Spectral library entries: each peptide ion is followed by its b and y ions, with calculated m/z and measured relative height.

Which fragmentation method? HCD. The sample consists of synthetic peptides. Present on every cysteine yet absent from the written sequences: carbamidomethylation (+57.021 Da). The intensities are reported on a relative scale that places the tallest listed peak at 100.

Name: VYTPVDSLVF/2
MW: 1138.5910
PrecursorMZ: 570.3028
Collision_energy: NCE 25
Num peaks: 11
166.086 100 y1+
263.139 16 b2+
265.155 24 y2+
364.187 10 b3+
560.308 4 b5+
675.335 4 b6+
762.367 18 b7+
776.419 9 y7+
875.451 44 b8+
877.467 5 y8+
974.519 22 b9+

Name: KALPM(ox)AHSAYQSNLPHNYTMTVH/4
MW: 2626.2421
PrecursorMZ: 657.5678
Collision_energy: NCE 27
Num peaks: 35
156.077 100 y1+
200.139 6 b2+
255.145 7 y2+
313.223 10 b3+
356.193 3 y3+
383.207 11 b7++
426.723 7 b8++
462.242 9 b9++
487.233 3 y4+
501.727 3 y8++
543.774 5 b10++
550.253 20 y9++
588.281 8 y5+
588.295 8 b16+++
607.803 10 b11++
626.309 2 b17+++
667.307 5 y17+++
680.663 3 b18+++
707.333 8 y12++
708.340 15 b13++
714.346 7 b19+++
751.344 18 y6+
758.026 4 b20+++
764.882 6 b14++
765.408 9 b7+
771.362 7 y13++
772.349 48 y20+++
791.709 4 b21+++
810.044 20 y21+++
833.723 24 y22+++
852.894 8 y14++
865.387 8 y7+
931.928 11 y16++
1002.446 4 y8+
1099.499 10 y9+

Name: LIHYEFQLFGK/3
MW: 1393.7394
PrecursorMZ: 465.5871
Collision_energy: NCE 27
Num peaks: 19
147.113 18 y1+
204.134 55 y2+
227.175 5 b2+
232.647 6 y4++
328.674 17 b5++
351.203 95 y3+
364.234 23 b3+
402.208 12 b6++
464.287 100 y4+
527.298 9 b4+
584.793 13 y9++
592.345 19 y5+
641.335 7 y10++
656.340 70 b5+
739.414 10 y6+
803.409 37 b6+
931.467 21 b7+
1031.520 9 y8+
1044.551 6 b8+

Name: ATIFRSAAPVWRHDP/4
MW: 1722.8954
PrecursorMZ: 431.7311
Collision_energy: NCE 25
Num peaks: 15
116.071 32 y1+
173.092 17 b2+
231.098 7 y2+
431.227 28 y11+++
453.733 13 y7++
480.249 35 y12+++
517.944 100 y13+++
536.951 4 b14+++
551.627 50 y14+++
710.337 14 y5+
719.871 13 y12++
747.410 9 b13++
747.415 9 b7+
809.405 5 y6+
906.458 4 y7+

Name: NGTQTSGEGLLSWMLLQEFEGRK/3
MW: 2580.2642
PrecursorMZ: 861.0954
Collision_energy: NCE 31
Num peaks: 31
147.113 8 y1+
172.072 37 b2+
273.119 48 b3+
360.235 33 y3+
401.178 11 b4+
489.278 15 y4+
502.226 12 b5+
503.769 7 y8++
560.311 10 y9++
625.832 12 y10++
636.346 33 y5+
718.871 7 y11++
762.387 31 y12++
765.389 40 y6+
818.929 30 y13++
875.471 20 y14++
893.448 76 y7+
903.982 55 y15++
968.503 17 y16++
997.014 79 y17++
1006.532 55 y8+
1040.530 95 y18++
1091.054 100 y19++
1119.616 50 y9+
1145.543 7 b12+
1155.083 27 y20++
1205.607 8 y21++
1250.656 43 y10+
1436.735 21 y11+
1523.767 35 y12+
1636.852 13 y13+

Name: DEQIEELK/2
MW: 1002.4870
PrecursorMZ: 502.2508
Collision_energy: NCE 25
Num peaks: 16
147.113 16 y1+
245.077 72 b2+
260.197 25 y2+
316.187 1 y5++
373.135 45 b3+
380.216 17 y6++
389.239 18 y3+
444.737 2 y7++
486.219 9 b4+
518.282 68 y4+
615.262 3 b5+
631.366 100 y5+
744.305 4 b6+
759.425 100 y6+
857.389 2 b7+
888.467 1 y7+

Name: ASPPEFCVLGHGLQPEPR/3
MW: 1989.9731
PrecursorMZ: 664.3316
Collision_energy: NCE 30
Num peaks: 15
175.119 6 y1+
272.172 74 y2+
467.249 9 y8++
495.759 7 y9++
498.267 54 y4+
626.326 24 y5+
681.851 18 y12++
739.410 8 y6+
755.385 22 y13++
796.431 69 y7+
819.906 17 y14++
868.433 100 y15++
916.959 46 y16++
933.490 7 y8+
990.512 23 y9+

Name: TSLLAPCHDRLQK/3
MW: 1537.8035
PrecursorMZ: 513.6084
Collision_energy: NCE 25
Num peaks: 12
147.113 4 y1+
189.087 25 b2+
302.171 8 b3+
415.255 4 b4+
478.740 2 y7++
527.267 56 y8++
562.785 67 y9++
619.327 92 y10++
632.827 2 b11++
675.869 100 y11++
719.385 27 y12++
1053.526 4 y8+